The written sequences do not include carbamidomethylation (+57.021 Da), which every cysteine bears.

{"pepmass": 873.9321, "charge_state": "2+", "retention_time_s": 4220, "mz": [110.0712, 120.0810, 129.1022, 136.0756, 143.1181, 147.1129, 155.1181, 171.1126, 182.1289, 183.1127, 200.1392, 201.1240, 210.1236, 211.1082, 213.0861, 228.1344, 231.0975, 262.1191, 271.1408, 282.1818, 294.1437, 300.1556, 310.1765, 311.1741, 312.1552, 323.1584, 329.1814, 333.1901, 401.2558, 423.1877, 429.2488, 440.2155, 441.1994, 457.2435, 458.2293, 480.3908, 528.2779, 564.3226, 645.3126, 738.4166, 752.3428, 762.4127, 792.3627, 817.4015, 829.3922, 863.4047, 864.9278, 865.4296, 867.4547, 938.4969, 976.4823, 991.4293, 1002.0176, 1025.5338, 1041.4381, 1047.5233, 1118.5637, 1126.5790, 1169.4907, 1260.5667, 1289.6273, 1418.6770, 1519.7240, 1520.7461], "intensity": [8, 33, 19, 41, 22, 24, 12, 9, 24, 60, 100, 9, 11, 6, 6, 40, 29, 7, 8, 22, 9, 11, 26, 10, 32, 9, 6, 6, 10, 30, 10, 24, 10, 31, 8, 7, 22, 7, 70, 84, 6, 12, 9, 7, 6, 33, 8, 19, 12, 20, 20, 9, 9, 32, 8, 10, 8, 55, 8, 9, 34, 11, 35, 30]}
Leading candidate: QVTEYTSAEPLAFYK - 99%
Modifications: none
Theoretical neutral mass: 1745.8512 Da
Precursor mass error: -0.9 ppm
Intensity explained: 75%
Cleavages seen: 12 of 14
Peaks accounted for: {"imm. F": 120.0810, "y1-H2O": 129.1022, "imm. Y": 136.0756, "y1": 147.1129, "int. VT-H2O": 183.1127, "a2": 200.1392, "int. VT": 201.1240, "b2-H2O": 210.1236, "b2-NH3": 211.1082, "int. TE-H2O": 213.0861, "b2": 228.1344, "int. TE": 231.0975, "int. PLA": 282.1818, "y2": 310.1765, "b3-H2O": 311.1741, "b3-NH3": 312.1552, "b3": 329.1814, "int. YTSA": 423.1877, "int. PLAF": 429.2488, "b4-H2O": 440.2155, "b4-NH3": 441.1994, "y3": 457.2435, "b4": 458.2293, "y4": 528.2779, "y11^2": 645.3126, "y6": 738.4166, "precursor-H2O^2": 864.9278, "precursor-NH3^2": 865.4296, "y7": 867.4547, "y8": 938.4969, "b9-H2O": 991.4293, "y9": 1025.5338, "y10": 1126.5790, "y11": 1289.6273, "y12": 1418.6770, "y13": 1519.7240}

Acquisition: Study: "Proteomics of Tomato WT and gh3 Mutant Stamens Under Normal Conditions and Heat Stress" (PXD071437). The analysed material came from Solanum lycopersicum. Recorded for this sample: strain: Micro-Tom; material: stamens from 10 mm floral buds. The proteins had been digested by trypsin. Analysis was carried out on Q Exactive.